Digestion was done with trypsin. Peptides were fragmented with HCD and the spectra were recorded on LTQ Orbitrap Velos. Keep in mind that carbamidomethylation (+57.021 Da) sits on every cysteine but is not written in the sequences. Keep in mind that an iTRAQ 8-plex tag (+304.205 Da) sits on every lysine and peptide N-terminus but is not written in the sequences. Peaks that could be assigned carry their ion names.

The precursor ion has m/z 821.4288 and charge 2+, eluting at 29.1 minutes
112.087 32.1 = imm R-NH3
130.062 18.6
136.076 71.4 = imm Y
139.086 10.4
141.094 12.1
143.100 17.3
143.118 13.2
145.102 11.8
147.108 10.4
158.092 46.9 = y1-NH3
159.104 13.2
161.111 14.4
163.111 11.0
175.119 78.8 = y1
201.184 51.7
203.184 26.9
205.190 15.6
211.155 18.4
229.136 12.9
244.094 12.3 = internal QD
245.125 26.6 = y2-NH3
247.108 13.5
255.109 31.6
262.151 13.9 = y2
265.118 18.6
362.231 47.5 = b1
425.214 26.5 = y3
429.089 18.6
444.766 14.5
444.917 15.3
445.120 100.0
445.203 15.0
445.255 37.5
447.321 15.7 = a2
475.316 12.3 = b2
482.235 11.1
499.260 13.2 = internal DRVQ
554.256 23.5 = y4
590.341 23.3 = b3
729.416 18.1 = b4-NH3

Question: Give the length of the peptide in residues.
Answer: 11 residues long.

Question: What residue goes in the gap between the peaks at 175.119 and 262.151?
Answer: The gap comes to 87.032. The residue that fits is serine (S), residue mass 87.032.

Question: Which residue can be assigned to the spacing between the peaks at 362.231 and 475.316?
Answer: A difference of 113.085 is observed; it matches leucine or isoleucine (L/I), residue mass 113.084.

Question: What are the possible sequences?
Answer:
1) GLDRVQDEYSR (99%)

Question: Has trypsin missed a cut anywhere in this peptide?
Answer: 1 altogether: after R4.

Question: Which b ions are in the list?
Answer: b1, b2 and b3.

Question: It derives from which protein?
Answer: Synaptic vesicle glycoprotein 2A (Sv2a, Q02563, Rattus norvegicus), residues 33 to 43.